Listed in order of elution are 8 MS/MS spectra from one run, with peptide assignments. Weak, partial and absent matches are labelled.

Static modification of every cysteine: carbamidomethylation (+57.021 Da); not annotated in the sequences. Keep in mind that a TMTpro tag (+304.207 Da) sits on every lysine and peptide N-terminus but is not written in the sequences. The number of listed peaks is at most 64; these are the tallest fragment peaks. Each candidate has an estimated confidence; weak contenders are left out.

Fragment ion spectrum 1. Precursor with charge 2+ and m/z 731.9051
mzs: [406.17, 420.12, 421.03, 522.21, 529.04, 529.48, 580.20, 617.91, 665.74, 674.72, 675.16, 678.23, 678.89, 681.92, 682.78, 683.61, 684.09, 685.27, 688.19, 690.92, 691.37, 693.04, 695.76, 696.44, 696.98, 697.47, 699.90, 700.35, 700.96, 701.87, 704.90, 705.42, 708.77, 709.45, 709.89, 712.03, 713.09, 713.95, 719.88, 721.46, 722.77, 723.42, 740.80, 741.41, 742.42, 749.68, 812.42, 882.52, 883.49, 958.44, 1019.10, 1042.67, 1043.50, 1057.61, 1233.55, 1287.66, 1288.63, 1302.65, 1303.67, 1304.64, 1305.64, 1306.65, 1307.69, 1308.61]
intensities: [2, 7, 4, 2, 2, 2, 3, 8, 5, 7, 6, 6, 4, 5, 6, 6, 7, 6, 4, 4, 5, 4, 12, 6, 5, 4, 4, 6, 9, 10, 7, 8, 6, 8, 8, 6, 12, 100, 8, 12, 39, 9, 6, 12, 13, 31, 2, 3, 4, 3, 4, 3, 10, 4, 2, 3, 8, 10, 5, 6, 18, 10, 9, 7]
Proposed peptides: no reliable match

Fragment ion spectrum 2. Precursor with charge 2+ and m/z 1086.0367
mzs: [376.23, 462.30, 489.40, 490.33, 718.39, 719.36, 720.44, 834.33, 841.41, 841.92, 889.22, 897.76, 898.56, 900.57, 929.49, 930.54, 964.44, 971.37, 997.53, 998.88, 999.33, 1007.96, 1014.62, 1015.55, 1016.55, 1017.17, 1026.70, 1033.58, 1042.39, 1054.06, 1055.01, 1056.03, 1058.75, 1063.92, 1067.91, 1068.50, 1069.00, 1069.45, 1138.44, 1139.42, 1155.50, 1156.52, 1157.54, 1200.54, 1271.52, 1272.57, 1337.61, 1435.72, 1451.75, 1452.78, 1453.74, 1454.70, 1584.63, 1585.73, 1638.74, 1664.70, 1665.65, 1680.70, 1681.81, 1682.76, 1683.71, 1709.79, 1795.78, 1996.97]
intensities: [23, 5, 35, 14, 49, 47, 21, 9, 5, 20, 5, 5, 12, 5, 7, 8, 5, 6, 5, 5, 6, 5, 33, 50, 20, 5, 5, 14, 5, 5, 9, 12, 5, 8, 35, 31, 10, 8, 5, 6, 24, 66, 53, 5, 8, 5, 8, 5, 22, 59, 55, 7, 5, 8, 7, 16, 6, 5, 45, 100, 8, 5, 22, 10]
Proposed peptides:
* ALPGQQDGQ[Deamidated]HDGQAGTER at M+1: less likely, 30%
* ALPGQQDGQHDGQ[Deamidated]AGTER at M+1: less likely, 15%
* ALPGQQ[Deamidated]DGQHDGQAGTER at M+1: less likely, 15%
* ALPGQ[Deamidated]QDGQHDGQAGTER at M+1: less likely, 15%
Annotated peaks for the first candidate:
m/z 376.23: b1
m/z 462.30: y4
m/z 489.40: b2
m/z 490.33: b2 13C
m/z 718.39: y7
m/z 841.41: y16²⁺
m/z 997.53: b7-NH3
m/z 1014.62: b7
m/z 1138.44: y11-H2O
m/z 1156.52: y11
m/z 1157.54: y11 13C
m/z 1200.54: b9
m/z 1271.52: y12
m/z 1272.57: y12 13C
m/z 1337.61: b10
m/z 1435.72: b11-NH3
m/z 1452.78: b11
m/z 1453.74: b11 13C
m/z 1584.63: y15
m/z 1664.70: y16-NH3
m/z 1665.65: y16-NH3 13C
m/z 1681.81: y16

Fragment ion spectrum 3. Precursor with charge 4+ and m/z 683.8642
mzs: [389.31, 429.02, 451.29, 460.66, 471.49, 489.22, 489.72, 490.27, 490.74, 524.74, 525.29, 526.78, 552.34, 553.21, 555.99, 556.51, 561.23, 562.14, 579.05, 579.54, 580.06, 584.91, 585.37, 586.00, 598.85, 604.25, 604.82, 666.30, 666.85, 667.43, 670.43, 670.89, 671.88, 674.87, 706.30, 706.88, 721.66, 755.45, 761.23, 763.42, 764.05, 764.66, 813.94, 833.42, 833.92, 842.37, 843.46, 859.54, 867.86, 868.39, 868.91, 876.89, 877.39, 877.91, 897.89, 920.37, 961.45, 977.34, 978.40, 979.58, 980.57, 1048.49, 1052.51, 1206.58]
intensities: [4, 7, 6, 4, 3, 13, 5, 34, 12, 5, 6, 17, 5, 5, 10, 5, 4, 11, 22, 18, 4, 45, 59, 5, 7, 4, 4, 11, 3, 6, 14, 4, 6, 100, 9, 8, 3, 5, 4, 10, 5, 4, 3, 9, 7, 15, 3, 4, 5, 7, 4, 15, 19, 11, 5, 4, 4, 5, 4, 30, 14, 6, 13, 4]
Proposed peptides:
* QGADDEGAGTNKPSQDTK at M+1: almost certain, 99%
Matched intensity: 26%
Source protein: Putative membrane protein (KY5_2703c, A0A291Q7L9)
Taxon: Streptomyces formicae
Annotated peaks:
m/z 451.29: y1
m/z 489.22: b7²⁺
m/z 490.27: b2
m/z 552.34: y2
m/z 561.23: b3
m/z 562.14: y10³⁺
m/z 763.42: a5 or y8²⁺
m/z 842.37: y10²⁺
m/z 877.39: b12²⁺
m/z 920.37: b6
m/z 977.34: b7
m/z 978.40: b7 13C
m/z 979.58: y6
m/z 980.57: y6 13C
m/z 1048.49: b8
m/z 1206.58: b10

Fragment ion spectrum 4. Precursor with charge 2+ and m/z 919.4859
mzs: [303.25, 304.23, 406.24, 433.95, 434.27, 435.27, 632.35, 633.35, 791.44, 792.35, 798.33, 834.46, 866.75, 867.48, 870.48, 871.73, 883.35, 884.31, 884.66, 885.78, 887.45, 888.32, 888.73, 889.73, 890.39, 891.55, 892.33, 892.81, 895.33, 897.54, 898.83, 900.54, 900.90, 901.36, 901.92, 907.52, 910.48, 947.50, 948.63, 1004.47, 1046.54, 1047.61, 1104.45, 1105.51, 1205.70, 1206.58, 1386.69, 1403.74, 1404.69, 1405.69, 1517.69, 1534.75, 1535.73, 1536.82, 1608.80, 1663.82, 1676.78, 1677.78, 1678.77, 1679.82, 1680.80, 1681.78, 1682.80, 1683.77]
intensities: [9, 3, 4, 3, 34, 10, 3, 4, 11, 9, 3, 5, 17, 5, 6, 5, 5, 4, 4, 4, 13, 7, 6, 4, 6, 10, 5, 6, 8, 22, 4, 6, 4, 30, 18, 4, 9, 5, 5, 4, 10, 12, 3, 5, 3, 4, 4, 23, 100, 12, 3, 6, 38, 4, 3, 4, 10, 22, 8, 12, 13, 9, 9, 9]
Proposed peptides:
* EPTTTLVGTGSADGAR at M+1: almost certain, 99%
Matched intensity: 22%
Source protein: Uncharacterized protein (KY5_0160c, A0A291Q100)
Taxon: Streptomyces formicae
Annotated peaks:
m/z 303.25: y3
m/z 406.24: a1
m/z 434.27: b1
m/z 435.27: b1 13C
m/z 632.35: b3
m/z 633.35: y7
m/z 791.44: y9
m/z 834.46: b5
m/z 890.39: y10
m/z 947.50: b6
m/z 1046.54: b7
m/z 1104.45: y12
m/z 1205.70: y13
m/z 1386.69: y15-NH3
m/z 1403.74: y15
m/z 1534.75: b13

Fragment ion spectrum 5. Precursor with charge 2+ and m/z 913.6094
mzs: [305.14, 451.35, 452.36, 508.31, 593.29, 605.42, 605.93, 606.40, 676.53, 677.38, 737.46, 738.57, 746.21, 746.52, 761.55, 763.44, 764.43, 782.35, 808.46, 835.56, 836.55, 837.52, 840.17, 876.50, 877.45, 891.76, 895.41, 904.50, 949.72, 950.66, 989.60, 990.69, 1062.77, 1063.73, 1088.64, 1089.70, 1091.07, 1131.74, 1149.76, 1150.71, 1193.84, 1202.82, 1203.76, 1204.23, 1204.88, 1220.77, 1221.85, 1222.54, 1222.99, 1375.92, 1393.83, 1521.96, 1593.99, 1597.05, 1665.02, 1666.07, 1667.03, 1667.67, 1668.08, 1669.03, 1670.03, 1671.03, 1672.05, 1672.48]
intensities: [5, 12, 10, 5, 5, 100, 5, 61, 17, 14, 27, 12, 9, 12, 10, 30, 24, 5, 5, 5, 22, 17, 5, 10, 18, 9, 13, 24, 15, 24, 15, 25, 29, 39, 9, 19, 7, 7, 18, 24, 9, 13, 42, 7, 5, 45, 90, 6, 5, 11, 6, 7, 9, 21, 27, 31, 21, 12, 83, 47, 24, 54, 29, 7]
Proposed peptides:
* KVLLSAPGK at M+1: almost certain, 99%
Matched intensity: 33%
Source protein: NAD-dependent glyceraldehyde-3-phosphate dehydrogenase (KY5_7208, A0A291QL37)
Taxon: Streptomyces formicae
Annotated peaks:
m/z 451.35: y1
m/z 508.31: y2
m/z 605.42: y3
m/z 676.53: y4
m/z 737.46: b1
m/z 738.57: b1 13C
m/z 763.44: y5
m/z 808.46: a2
m/z 836.55: b2
m/z 876.50: y6
m/z 949.72: b3
m/z 989.60: y7
m/z 1062.77: b4
m/z 1088.64: y8
m/z 1131.74: b5-H2O
m/z 1149.76: b5
m/z 1202.82: b6-H2O
m/z 1203.76: b6-NH3
m/z 1220.77: b6

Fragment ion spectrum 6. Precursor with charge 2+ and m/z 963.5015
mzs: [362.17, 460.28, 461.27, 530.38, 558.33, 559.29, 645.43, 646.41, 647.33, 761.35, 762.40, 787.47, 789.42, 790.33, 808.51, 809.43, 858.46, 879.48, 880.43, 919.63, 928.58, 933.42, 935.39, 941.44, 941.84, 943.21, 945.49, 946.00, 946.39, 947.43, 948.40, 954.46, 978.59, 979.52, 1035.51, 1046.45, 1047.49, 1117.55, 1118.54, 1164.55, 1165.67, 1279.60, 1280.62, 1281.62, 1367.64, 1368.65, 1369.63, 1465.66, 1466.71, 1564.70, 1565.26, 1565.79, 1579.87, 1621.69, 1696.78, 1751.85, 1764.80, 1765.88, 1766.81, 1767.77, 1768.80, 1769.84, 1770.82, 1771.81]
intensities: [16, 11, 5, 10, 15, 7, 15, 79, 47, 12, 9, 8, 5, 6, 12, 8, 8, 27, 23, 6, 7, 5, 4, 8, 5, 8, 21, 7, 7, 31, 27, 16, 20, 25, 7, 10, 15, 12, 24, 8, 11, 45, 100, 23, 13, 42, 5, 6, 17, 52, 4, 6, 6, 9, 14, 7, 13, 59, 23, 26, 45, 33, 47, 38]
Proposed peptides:
* GPVSYAVGEDGELTAR at M+1: almost certain, 99%
Matched intensity: 41%
Source protein: Alpha,alpha-trehalose-phosphate synthase [UDP-forming] (KY5_3675, A0A291QB44)
Taxon: Streptomyces formicae
Annotated peaks:
m/z 362.17: b1
m/z 460.28: y4
m/z 461.27: y4 13C
m/z 530.38: a3
m/z 558.33: b3
m/z 645.43: b4
m/z 646.41: y6
m/z 761.35: y7
m/z 790.33: b5-H2O
m/z 808.51: b5
m/z 809.43: b5 13C
m/z 879.48: b6
m/z 947.43: y9
m/z 978.59: b7
m/z 1035.51: b8
m/z 1046.45: y10
m/z 1117.55: y11
m/z 1164.55: b9
m/z 1279.60: b10
m/z 1280.62: y12
m/z 1281.62: y12 13C
m/z 1367.64: y13
m/z 1465.66: b12
m/z 1466.71: y14

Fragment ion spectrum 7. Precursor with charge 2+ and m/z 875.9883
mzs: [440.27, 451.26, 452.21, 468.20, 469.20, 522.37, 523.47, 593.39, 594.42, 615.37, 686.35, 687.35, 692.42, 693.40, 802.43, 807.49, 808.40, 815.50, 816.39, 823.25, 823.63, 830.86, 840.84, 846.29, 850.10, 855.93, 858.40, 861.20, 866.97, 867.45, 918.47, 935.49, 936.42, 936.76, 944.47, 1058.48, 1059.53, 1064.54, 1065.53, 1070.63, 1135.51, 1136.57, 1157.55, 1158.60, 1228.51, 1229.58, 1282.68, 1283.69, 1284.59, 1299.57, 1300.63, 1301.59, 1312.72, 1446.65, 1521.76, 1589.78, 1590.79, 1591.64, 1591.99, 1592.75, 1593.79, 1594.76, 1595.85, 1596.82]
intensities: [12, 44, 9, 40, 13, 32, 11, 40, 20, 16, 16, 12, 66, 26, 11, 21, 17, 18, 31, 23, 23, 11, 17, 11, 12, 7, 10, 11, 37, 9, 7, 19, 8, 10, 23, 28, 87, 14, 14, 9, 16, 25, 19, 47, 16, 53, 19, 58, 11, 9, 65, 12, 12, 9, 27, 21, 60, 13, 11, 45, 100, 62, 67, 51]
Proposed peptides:
* YFAEQDVAAK at M+1: almost certain, 98%
Matched intensity: 32%
Source protein: Putative integral membrane ATPase (KY5_3620, A0A291QAQ9)
Taxon: Streptomyces formicae
Annotated peaks:
m/z 440.27: a1
m/z 451.26: y1
m/z 452.21: y1 13C
m/z 468.20: b1
m/z 469.20: b1 13C
m/z 522.37: y2
m/z 523.47: y2 13C
m/z 593.39: y3
m/z 594.42: y3 13C
m/z 615.37: b2
m/z 686.35: b3
m/z 692.42: y4
m/z 693.40: y4 13C
m/z 807.49: y5
m/z 815.50: b4
m/z 918.47: y6-NH3
m/z 935.49: y6
m/z 936.42: y6 13C
m/z 1058.48: b6
m/z 1064.54: y7
m/z 1135.51: y8
m/z 1157.55: b7
m/z 1228.51: b8
m/z 1282.68: y9
m/z 1299.57: b9

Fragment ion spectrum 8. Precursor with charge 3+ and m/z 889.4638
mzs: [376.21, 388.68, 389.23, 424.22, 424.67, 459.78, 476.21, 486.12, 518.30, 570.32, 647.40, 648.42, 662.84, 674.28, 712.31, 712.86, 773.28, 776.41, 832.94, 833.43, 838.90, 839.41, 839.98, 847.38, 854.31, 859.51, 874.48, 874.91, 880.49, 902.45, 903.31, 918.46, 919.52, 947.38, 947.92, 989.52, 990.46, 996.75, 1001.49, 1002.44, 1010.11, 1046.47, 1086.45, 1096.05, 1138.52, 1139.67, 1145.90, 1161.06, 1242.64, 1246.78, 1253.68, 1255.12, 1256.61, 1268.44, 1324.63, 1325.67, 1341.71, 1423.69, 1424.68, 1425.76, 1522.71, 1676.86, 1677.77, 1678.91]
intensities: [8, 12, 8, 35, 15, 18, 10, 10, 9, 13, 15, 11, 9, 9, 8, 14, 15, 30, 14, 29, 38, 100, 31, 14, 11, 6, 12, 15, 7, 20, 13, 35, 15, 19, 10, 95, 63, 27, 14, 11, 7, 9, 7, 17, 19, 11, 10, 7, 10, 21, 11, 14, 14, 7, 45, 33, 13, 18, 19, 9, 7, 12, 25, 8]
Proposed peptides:
* AAAEEAAAPGVVGEHVEVVVEGDR at M+1: almost certain, 99%
Matched intensity: 72%
Source protein: DUF3027 domain-containing protein (KY5_3623c, A0A291QAC3)
Taxon: Streptomyces formicae
Annotated peaks:
m/z 376.21: b1
m/z 388.68: b5²⁺
m/z 424.22: b6²⁺
m/z 459.78: b7²⁺
m/z 476.21: y4
m/z 518.30: b3
m/z 647.40: b4
m/z 662.84: y12²⁺
m/z 674.28: y6
m/z 712.86: y13²⁺
m/z 773.28: y7
m/z 776.41: b5
m/z 832.94: b15²⁺
m/z 839.41: y16²⁺
m/z 847.38: b6
m/z 874.91: y17²⁺
m/z 902.45: y8
m/z 903.31: y8 13C
m/z 918.46: b7
m/z 919.52: b7 13C
m/z 947.38: b17²⁺
m/z 989.52: b8
m/z 990.46: b8 13C
m/z 996.75: b18²⁺
m/z 1001.49: y9
m/z 1002.44: y9 13C
m/z 1010.11: y20²⁺
m/z 1046.47: b19²⁺
m/z 1096.05: b20²⁺
m/z 1138.52: y10
m/z 1139.67: y10 13C
m/z 1145.90: y23²⁺
m/z 1242.64: b11
m/z 1324.63: y12
m/z 1325.67: y12 13C
m/z 1341.71: b12
m/z 1423.69: y13
m/z 1424.68: y13 13C
m/z 1522.71: y14
m/z 1676.86: y16

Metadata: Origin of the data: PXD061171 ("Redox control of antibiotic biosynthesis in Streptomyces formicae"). Biological source: Streptomyces formicae. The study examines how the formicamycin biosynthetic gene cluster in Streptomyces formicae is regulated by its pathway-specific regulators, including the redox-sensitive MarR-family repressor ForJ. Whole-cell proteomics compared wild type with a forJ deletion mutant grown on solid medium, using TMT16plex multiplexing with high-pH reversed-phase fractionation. The sample: material: whole-cell biomass; medium: SFM agar; time: 5 days growth. Digestion protease: trypsin. The fragmentation method was CID, and the measurements were made on Orbitrap Eclipse. Fragments were measured at unit resolution, so match them within 0.5 m/z.